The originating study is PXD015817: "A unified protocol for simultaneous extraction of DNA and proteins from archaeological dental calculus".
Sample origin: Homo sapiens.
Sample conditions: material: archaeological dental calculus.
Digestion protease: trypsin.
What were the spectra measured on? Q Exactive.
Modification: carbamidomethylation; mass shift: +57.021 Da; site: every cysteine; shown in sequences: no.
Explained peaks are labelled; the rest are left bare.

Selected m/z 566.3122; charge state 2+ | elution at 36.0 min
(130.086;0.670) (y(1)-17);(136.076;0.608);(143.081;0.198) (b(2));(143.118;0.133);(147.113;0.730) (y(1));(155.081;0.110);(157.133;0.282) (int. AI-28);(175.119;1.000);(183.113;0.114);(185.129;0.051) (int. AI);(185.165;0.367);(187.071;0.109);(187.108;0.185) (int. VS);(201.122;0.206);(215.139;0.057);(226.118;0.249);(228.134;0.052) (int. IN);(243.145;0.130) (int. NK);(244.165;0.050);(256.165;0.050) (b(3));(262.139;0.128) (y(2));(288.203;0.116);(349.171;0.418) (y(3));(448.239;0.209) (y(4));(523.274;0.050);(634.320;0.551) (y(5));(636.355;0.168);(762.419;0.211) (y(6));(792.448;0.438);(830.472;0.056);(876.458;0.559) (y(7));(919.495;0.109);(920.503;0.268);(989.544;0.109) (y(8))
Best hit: AAINKWVSN(deam)K, probability 0.99
Elemental formula: C51H82N14O15
Taxon: Homo sapiens
Precursor neutral mass: 1130.610 Da